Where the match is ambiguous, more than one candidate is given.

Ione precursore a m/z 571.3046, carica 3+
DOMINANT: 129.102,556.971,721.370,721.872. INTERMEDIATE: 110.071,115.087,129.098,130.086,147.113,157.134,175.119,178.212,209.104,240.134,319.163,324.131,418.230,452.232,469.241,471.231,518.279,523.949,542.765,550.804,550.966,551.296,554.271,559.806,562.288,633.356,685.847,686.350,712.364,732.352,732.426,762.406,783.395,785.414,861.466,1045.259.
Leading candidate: unidentified

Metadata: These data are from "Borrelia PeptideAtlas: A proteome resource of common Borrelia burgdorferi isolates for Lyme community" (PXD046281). The sample originates from Borreliella burgdorferi. Sample conditions: run type: fraction series; strain: B31-5A4; extract: total proteome, high pH reversed-phase fractionation; fraction: fraction 7.